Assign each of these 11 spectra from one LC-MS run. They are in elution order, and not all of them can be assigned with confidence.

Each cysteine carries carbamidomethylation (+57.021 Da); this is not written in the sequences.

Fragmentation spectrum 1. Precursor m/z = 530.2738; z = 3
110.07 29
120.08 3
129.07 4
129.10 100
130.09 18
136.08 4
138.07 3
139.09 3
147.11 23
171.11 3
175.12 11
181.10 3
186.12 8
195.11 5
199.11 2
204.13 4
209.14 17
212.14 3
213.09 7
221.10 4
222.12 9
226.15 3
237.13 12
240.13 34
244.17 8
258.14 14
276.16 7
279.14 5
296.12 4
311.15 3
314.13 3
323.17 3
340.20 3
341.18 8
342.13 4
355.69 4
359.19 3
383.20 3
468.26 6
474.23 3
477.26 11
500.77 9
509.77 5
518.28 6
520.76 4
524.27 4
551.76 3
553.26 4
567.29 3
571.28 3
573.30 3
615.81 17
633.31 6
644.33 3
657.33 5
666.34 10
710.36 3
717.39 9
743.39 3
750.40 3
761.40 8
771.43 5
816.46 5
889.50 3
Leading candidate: KQQEETLVDEIEK
Probability: 90%
Competing matches: none
Precursor error: +0.2 ppm | Cleavages seen: 4 of 12
Peak assignments: 129.10 (y1-H2O); 240.13 (b2-NH3); 147.11 (y1); 130.09 (y1-NH3); 258.14 (y2-H2O); 276.16 (y2); 633.31 (y5); 518.28 (y4); 657.33 (b11++); 524.27 (parent-H2O+++); 120.08 (b2-H2O++)

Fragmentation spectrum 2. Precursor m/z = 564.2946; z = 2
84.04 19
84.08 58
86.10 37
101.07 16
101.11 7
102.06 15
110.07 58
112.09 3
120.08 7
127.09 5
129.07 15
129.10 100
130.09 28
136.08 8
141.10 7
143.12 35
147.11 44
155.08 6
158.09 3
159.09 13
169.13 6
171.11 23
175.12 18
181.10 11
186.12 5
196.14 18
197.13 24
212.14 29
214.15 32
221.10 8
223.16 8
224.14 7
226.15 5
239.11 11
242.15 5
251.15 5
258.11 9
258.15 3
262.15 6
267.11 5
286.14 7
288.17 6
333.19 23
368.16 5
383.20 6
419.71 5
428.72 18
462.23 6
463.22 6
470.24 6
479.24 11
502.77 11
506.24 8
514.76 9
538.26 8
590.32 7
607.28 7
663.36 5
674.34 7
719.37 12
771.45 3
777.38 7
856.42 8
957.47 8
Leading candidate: VATHEKEWK
Probability: 99%
Competing matches: none
Precursor error: -2.2 ppm | Cleavages seen: 8 of 8
Peak assignments: 129.10 (y1-H2O); 84.08 (imm(K-NH3)); 110.07 (imm(H)); 147.11 (y1); 143.12 (a2); 130.09 (y1-NH3); 171.11 (b2); 333.19 (y2); 84.04 (imm(E-H2O)); 428.72 (y6++); 102.06 (imm(E)); 159.09 (imm(W)); 719.37 (y5); 479.24 (y7++); 514.76 (y8++); 957.47 (y7); 856.42 (y6); 506.24 (y8-NH3++); 538.26 (b5); 101.11 (imm(K)); 590.32 (y4); 777.38 (b7-H2O); 470.24 (y7-H2O++); 462.23 (y3); 419.71 (y6-H2O++); 368.16 (internal THE)

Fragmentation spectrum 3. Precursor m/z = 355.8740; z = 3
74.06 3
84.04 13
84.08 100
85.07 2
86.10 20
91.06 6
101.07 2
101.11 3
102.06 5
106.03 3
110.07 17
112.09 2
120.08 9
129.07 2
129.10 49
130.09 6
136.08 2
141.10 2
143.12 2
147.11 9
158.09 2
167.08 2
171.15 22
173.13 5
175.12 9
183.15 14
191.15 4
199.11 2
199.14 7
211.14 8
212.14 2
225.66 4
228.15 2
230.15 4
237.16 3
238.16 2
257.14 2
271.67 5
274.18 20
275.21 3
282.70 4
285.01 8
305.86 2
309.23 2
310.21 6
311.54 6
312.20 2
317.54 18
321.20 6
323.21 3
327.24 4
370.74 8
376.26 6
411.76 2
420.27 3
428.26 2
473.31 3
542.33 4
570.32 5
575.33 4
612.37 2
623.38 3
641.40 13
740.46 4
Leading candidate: GLPGAQGAPGLK
Probability: 40%
Competing matches: none
Peak assignments: 84.08 (imm(K-NH3)); 129.10 (y1-H2O); 86.10 (imm(L/I)); 84.04 (imm(Q-NH3)); 147.11 (y1); 130.09 (y1-NH3); 271.67 (y6++); 542.33 (y6); 101.11 (imm(K)); 74.06 (y1++); 101.07 (imm(Q)); 143.12 (a2)

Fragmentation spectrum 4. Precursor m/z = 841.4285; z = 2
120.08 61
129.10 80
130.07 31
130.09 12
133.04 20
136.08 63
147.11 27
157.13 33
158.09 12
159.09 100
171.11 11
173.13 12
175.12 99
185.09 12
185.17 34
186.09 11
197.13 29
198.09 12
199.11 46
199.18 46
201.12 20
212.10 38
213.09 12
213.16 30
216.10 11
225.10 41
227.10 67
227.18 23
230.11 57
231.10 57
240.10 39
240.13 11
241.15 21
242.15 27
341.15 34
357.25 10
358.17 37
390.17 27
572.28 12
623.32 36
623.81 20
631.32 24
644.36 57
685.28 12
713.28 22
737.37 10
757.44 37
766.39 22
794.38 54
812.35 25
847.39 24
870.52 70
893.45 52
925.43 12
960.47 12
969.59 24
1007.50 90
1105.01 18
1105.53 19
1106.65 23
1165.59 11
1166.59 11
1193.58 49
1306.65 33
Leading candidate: TEDTEHVIIPVCLR
Probability: 90%
Competing matches: none
Precursor error: -4.8 ppm | Cleavages seen: 7 of 13
Peak assignments: 175.12 (y1); 870.52 (y7); 231.10 (b2); 644.36 (y5); 757.44 (y6); 812.35 (b7); 969.59 (y8); 1106.65 (y9); 713.28 (b6); 133.04 (imm(C(cam))); 213.09 (b2-H2O); 685.28 (a6); 925.43 (b8); 158.09 (y1-NH3)

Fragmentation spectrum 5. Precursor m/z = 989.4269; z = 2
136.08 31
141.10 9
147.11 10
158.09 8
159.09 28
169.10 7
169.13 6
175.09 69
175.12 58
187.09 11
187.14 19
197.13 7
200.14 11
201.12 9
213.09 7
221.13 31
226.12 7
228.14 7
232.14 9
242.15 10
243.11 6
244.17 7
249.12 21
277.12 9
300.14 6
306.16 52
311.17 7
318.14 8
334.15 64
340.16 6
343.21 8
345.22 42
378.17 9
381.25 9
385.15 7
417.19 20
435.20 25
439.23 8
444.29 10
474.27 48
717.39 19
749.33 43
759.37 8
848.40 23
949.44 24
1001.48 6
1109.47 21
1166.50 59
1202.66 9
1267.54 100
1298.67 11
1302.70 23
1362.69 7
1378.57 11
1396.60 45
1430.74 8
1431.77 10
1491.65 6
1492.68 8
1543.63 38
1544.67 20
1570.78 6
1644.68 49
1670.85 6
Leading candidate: FWTFETGCTVCDEGLR
Probability: 99%
Competing matches: none
Precursor error: -0.2 ppm | Cleavages seen: 12 of 15
Peak assignments: 1267.54 (y11); 334.15 (b2); 1166.50 (y10); 175.12 (y1); 306.16 (a2); 1644.68 (y14); 474.27 (y4); 1396.60 (y12); 749.33 (y6); 345.22 (y3); 1543.63 (y13); 221.13 (internal TF-CO); 159.09 (imm(W)); 435.20 (b3); 949.44 (y8); 848.40 (y7); 1109.47 (y9); 249.12 (internal TF); 417.19 (b3-H2O); 1378.57 (y12-H2O); 378.17 (internal TFE); 201.12 (internal TV); 277.12 (internal FE); 158.09 (y1-NH3)

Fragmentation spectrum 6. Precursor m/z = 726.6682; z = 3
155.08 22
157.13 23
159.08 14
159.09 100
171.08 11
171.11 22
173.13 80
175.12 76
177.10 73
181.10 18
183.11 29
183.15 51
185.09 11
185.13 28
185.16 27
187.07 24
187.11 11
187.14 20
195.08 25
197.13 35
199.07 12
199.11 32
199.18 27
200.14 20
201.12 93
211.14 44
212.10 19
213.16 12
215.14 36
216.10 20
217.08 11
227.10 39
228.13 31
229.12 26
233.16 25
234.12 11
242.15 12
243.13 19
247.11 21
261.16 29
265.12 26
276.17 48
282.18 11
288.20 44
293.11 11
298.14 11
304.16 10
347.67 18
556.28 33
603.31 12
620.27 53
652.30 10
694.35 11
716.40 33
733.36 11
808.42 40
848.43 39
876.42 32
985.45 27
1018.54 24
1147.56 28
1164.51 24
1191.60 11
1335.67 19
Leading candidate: QVDDLASVWCQCGELELR
Probability: 90%
Competing matches: none
Precursor error: -2.5 ppm | Cleavages seen: 6 of 17
Peak assignments: 159.09 (imm(W)); 175.12 (y1); 288.20 (y2); 716.40 (y6); 876.42 (y7); 228.13 (b2); 1164.51 (y9); 200.14 (a2)

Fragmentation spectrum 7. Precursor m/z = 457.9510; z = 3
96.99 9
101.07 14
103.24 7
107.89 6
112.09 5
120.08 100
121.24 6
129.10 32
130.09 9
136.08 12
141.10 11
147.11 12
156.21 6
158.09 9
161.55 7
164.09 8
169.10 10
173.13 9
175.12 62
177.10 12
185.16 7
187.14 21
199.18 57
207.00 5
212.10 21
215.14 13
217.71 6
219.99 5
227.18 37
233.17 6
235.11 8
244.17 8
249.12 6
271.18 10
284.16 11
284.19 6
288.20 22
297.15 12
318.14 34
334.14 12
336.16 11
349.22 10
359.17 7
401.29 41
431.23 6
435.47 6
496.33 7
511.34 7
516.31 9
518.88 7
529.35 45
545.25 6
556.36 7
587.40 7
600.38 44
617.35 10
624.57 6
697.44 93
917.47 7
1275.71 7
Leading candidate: LLTSFLPAQLLR
Probability: 99%
Competing matches: none
Precursor error: +1.9 ppm | Cleavages seen: 7 of 11
Peak assignments: 120.08 (imm(F)); 697.44 (y6); 175.12 (y1); 199.18 (a2); 529.35 (y4); 600.38 (y5); 401.29 (y3); 227.18 (b2); 318.14 (internal TSF-H2O); 288.20 (y2); 187.14 (internal LT-CO); 101.07 (imm(Q)); 215.14 (internal LT); 297.15 (internal PAQ); 336.16 (internal TSF); 141.10 (internal PA-CO); 271.18 (y2-NH3); 349.22 (y6++); 169.10 (internal PA); 158.09 (y1-NH3); 235.11 (internal SF); 511.34 (y4-H2O); 112.09 (imm(R-NH3))

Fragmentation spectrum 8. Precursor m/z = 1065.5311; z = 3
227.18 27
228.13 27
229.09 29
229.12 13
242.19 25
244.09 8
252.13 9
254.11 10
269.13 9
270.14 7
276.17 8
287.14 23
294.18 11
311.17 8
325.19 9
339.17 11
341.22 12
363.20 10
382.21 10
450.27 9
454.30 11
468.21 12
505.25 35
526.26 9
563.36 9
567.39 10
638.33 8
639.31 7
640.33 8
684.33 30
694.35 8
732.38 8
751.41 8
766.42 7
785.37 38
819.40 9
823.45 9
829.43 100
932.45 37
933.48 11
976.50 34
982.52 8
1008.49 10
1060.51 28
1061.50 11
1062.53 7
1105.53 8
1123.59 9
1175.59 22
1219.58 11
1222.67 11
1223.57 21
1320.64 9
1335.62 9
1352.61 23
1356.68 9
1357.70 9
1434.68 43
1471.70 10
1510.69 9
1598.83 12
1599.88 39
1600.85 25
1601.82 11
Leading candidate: LLVQLPLSLVYNSEDSAEYQFTGTYSTR
Probability: 90%
Competing matches: none
Precursor error: -3.3 ppm | Cleavages seen: 13 of 27
Peak assignments: 785.37 (y7); 932.45 (y8); 684.33 (y6); 1060.51 (y9); 227.18 (b2); 1352.61 (y11); 1223.57 (y10); 341.22 (internal LVQ); 454.30 (b4); 567.39 (b5); 363.20 (y3); 1510.69 (y13); 526.26 (y4); 276.17 (y2)

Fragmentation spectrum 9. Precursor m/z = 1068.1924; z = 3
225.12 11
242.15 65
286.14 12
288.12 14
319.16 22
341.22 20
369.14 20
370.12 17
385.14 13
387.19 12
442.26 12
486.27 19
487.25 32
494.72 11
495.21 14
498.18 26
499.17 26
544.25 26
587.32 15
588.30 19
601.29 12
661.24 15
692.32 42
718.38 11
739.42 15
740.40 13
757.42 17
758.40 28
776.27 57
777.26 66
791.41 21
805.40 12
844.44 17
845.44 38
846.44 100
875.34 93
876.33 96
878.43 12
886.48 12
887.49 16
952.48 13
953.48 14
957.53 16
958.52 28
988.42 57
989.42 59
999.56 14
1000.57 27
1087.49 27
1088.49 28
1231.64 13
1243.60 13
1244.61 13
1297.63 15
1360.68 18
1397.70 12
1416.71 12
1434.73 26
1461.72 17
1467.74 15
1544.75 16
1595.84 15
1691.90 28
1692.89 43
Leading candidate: ETGDETTVWQALTLLEEGLTHSPSNAQFK
Probability: 60%
Competing matches: none
Peak assignments: 791.41 (y7); 1544.75 (y14); 288.12 (b3); 385.14 (b4-H2O); 878.43 (y8); 1397.70 (y13-H2O)

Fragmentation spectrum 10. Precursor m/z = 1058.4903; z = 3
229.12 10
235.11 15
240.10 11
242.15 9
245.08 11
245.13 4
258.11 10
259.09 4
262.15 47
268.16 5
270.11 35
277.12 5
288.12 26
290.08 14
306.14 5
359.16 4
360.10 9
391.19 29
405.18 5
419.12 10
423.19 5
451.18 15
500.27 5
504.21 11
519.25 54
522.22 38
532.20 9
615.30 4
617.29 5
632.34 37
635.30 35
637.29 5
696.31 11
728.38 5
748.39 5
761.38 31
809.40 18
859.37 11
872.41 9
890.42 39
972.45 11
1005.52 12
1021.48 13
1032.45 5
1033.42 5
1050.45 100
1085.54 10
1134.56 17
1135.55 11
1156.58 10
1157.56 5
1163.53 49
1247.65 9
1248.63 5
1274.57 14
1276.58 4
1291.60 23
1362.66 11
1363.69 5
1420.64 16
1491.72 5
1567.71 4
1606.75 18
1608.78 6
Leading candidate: DTAYAIIKEELDEDFEQLCEEIQESR
Probability: 99%
Competing matches: none
Precursor error: +3.0 ppm | Cleavages seen: 20 of 25
Peak assignments: 1050.45 (y8); 519.25 (y4); 1163.53 (y9); 262.15 (y2); 890.42 (y7); 522.22 (b5); 632.34 (y5); 270.11 (b3-H2O); 635.30 (b6); 761.38 (y6); 391.19 (y3); 288.12 (b3); 1291.60 (y10); 1606.75 (b14); 1134.56 (b10); 1420.64 (y11); 451.18 (b4); 235.11 (internal AY); 1274.57 (y10-NH3); 290.08 (internal CE); 1005.52 (b9); 240.10 (internal EQ-H2O); 504.21 (b5-H2O); 245.08 (internal DE); 229.12 (internal LD); 419.12 (internal CEE); 258.11 (internal EQ); 872.41 (y7-H2O); 1247.65 (b11); 360.10 (internal DED); 532.20 (internal LCEE); 242.15 (internal QL); 500.27 (internal IKEE); 748.39 (b7); 1033.42 (y8-NH3); 617.29 (b6-H2O); 405.18 (internal FEQ); 637.29 (y10-H2O++); 1491.72 (b13); 277.12 (internal FE); 1032.45 (y8-H2O); 306.14 (internal AYA); 245.13 (y2-NH3); 1567.71 (y12); 259.09 (internal EE); 615.30 (y5-NH3)

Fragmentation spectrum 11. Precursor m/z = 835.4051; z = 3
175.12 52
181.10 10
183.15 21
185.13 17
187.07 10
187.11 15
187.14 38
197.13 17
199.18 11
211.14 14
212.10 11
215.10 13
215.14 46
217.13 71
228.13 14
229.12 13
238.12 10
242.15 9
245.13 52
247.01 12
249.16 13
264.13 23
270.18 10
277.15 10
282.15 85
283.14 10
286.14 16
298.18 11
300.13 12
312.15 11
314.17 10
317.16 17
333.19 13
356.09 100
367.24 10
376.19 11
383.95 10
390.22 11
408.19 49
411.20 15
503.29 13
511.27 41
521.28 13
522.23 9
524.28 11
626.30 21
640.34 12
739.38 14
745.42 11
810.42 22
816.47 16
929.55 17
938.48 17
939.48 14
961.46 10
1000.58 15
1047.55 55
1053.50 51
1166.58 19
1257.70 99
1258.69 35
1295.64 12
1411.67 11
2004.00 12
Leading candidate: DVAWLGECDQGCLALAELLGWK
Probability: 90%
Competing matches: none
Precursor error: +2.4 ppm | Cleavages seen: 9 of 21
Peak assignments: 929.55 (y8); 286.14 (b3); 816.47 (y7); 1000.58 (y9); 187.11 (a2); 215.10 (b2); 503.29 (y4); 333.19 (y2); 390.22 (y3); 745.42 (y6)

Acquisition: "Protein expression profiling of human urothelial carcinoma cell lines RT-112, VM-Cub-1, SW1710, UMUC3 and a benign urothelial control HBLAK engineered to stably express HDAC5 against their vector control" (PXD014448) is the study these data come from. The specimen is from Homo sapiens. The sample: strain: UM-UC-3; material: cultured cells; genotype: HDAC5 overexpression (lentiviral); health: urothelial carcinoma; medium: DMEM GlutaMAX with 10% fetal calf serum. Digestion enzyme: trypsin. Mass spectrometer: Q Exactive. Fragmentation method: HCD.